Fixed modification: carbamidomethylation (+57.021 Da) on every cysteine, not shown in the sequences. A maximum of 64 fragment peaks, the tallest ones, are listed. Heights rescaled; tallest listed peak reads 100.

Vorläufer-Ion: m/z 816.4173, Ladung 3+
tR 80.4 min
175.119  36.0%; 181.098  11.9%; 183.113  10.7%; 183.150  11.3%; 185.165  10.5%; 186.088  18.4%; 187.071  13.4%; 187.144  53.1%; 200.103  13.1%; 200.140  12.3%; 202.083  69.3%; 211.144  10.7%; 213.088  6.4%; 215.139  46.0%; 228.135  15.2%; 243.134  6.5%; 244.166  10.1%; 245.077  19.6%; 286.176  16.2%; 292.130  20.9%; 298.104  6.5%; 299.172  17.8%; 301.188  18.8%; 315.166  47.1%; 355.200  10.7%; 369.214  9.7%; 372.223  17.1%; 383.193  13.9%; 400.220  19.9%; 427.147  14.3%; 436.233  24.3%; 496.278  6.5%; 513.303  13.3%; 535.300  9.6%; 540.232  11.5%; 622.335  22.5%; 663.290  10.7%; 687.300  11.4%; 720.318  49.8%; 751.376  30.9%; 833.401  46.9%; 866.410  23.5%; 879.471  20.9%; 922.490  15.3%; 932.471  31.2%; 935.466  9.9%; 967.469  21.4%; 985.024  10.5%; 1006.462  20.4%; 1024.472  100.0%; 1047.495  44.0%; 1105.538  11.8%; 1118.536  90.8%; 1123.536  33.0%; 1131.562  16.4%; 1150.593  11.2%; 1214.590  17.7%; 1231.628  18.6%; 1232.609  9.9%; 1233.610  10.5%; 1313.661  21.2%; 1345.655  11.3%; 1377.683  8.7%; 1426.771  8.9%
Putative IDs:
1) SNLVVMAQ[Deamidated]IIVM[Oxidation]HDFGGISKDR - 45%
2) SNLVVMAQIIVM[Oxidation]HDFGGISKDR picked at isotope +1 - 10%
3) SNLVVM[Oxidation]AQ[Deamidated]IIVMHDFGGISKDR - 10%
Precursor neutral mass: 2446.230 Da
Fragment ions, assuming the first: 175.12: y1 | 202.08: b2 | 315.17: b3 | 496.28: b5-17 | 513.30: b5 | 879.47: y8 | 1131.56: y10 | 1214.59: y11-64 | 1313.66: y12-64

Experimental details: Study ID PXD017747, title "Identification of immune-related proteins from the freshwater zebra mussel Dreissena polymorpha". The material is from Dreissena polymorpha. The sample was digested using trypsin. MS/MS acquired on Q Exactive HF.